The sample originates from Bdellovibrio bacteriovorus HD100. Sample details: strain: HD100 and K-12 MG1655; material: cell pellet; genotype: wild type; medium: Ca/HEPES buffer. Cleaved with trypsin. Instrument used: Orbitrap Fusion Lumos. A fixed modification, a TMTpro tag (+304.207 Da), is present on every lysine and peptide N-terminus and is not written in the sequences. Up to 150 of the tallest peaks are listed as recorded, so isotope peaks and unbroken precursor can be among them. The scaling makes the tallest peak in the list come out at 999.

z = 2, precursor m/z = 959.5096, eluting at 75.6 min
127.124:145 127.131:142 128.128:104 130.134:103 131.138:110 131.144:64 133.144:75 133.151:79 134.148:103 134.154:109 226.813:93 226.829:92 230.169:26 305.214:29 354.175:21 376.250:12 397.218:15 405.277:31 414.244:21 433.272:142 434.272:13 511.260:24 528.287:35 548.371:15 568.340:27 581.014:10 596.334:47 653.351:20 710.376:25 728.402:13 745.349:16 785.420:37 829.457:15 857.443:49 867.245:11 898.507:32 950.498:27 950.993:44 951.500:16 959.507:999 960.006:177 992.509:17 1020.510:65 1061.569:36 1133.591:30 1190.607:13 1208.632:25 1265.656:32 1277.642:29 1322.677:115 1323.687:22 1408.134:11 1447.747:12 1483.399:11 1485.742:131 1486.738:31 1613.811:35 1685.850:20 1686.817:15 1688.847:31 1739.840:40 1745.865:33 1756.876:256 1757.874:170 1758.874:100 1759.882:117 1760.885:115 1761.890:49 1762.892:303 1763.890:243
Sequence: QYGGFYLGSIGGPAAR (very high)
PTMs: only the fixed ones; Elemental formula: C82[13C]7H133N21[15N]2O24; Theoretical neutral mass: 1917.0069 Da; Matched intensity: 65%; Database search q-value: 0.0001; Source protein: Fumarate hydratase class I (fumB, Q6ML67); Location: 545-560; Order taken from the database: P13-R16
Peaks accounted for: 127.12 = reporter ion | 127.13 = reporter ion | 128.13 = reporter ion | 130.13 = reporter ion | 131.14 = reporter ion | 131.14 = reporter ion | 133.14 = reporter ion | 133.15 = reporter ion | 134.15 = reporter ion | 134.15 = reporter ion | 305.21 = tag ion | 397.22 = y4-NH3 | 405.28 = a1 | 414.24 = y4 | 433.27 = b1 | 434.27 = b1 13C | 511.26 = y6-NH3 | 528.29 = y6 | 568.34 = a2 | 596.33 = b2 | 653.35 = b3 | 710.38 = b4 | 728.40 = y8 | 785.42 = y9 | 857.44 = b5 | 898.51 = y10 | 950.50 = prec-H2O^2+ | 950.99 = prec-NH3^2+ | 951.50 = prec-NH3^2+ 13C | 959.51 = prec^2+ | 960.01 = prec^2+ 13C | 992.51 = a6 | 1020.51 = b6 | 1061.57 = y11 | 1133.59 = b7 | 1190.61 = b8 | 1208.63 = y12 | 1265.66 = y13 | 1277.64 = b9 | 1322.68 = y14 | 1323.69 = y14 13C | 1447.75 = b11 | 1485.74 = y15 | 1486.74 = y15 13C